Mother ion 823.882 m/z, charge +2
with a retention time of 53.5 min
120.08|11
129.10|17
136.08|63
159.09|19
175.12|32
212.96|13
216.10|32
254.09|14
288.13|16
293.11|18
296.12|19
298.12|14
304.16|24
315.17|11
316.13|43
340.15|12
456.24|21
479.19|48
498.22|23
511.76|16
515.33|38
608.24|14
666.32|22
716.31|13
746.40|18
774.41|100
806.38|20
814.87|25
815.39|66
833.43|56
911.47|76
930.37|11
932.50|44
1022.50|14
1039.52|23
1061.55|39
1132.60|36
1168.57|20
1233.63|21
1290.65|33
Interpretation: [Formyl]-TWYEQHGSDLNLR (fairly high)
Chemical formula: C72H103N21O24
Theoretical neutral mass: 1645.7485 Da
Matched intensity: 55%
Cleavages seen: 8 of 12
Protein match: Glucose-6-phosphate isomerase (GPI, Q3ZBD7)
Protein positions: 15-27
Organism: Bos taurus
Precursor neutral mass: 1645.749 Da
Marked peaks:
imm(Y): 136.08
imm(W): 159.09
y1: 175.12
a2: 288.13
int. YE: 293.11
b2-H2O: 298.12
b2: 316.13
y8^2+: 456.24
b3: 479.19
y9-NH3^2+: 511.76
y4: 515.33
b4: 608.24
y11^2+: 666.32
y7: 774.41
prec-H2O^2+: 814.87
y8: 911.47
b7: 930.37
y9-NH3: 1022.50
y9: 1039.52
y10: 1168.57

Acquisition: The sample originates from Bos taurus. Sample details: strain: German Holstein; material: kidney cortex and medulla; medium: total mixed ration, 15% crude protein. Digestion was done with trypsin. Instrument: Q Exactive HF.